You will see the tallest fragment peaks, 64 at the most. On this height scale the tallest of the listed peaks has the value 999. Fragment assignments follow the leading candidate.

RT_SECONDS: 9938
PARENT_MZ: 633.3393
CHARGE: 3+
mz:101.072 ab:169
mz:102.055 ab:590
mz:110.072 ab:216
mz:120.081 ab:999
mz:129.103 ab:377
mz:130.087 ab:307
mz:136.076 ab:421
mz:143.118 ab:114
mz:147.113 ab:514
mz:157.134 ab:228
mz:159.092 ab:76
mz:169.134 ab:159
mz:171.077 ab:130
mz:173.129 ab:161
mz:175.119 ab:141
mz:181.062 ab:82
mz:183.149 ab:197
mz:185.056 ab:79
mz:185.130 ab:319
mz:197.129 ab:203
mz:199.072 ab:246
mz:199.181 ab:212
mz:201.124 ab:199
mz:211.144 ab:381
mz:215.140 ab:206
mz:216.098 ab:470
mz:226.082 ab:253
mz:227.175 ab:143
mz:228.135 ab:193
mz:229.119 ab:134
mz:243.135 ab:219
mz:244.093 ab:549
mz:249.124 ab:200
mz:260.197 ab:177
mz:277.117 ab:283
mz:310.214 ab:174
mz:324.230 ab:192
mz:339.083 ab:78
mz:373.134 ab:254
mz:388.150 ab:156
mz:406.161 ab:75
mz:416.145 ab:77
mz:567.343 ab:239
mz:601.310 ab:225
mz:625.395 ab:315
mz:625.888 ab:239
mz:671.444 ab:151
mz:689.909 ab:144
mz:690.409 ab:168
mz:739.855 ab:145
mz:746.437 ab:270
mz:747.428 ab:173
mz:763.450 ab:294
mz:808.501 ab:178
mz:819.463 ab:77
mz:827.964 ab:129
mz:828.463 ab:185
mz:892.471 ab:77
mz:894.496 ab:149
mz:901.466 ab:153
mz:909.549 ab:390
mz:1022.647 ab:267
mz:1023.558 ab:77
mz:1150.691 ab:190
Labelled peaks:
* 147.113 = y1 +K
* 260.197 = y2 +I
* 671.444 = y6
* 808.501 = y7 +H
* 909.549 = y8 +T
* 1022.647 = y9 +I
* 1150.691 = y10 +Q
* 625.395 = y11++ +V
* 689.909 = y12++ +E
* 763.450 = y13++ +F
* 827.964 = y14++ +E
* 892.471 = y15++ +E
* 244.093 = b2 +NE
* 373.134 = b3 +E
* 129.103 = y1-H2O
* 130.087 = y1-NH3
* 567.343 = y10-NH3++
* 819.463 = y14-NH3++
* 226.082 = b2-H2O
* 216.098 = a2
* 197.129 = internal-IT-H2O
* 199.181 = internal-LI-CO
* 201.124 = internal-EV-CO
* 215.140 = internal-IT
* 227.175 = internal-LI
* 228.135 = internal-VQ
* 229.119 = internal-EV
* 249.124 = internal-EF-CO
* 277.117 = internal-EF
* 388.150 = internal-EEF-H2O
* 406.161 = internal-EEF
* 101.072 = imm(Q)
* 102.055 = imm(E)
* 110.072 = imm(H)
* 120.081 = imm(F)
* 690.409 = y12++ isotope
* 828.463 = y14++ isotope
Hits:
1) NEEFEVQITHLQGLIK (high, 99%)
Molecular formula: C85H136N22O27
Bond coverage: 12 of 15
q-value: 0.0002
From protein: A-kinase anchoring protein 9 (AKAP9, A0A8V0XKR6)
Measured neutral mass: 1896.996 Da
Stretches of unproven order: L11-L14

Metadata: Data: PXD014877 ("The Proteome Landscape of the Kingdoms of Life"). Sample conditions: organism: Gallus gallus; fraction: high-pH fraction 7. Proteolysis was carried out with trypsin. The fragmentation method was HCD, and the measurements were made on Q Exactive.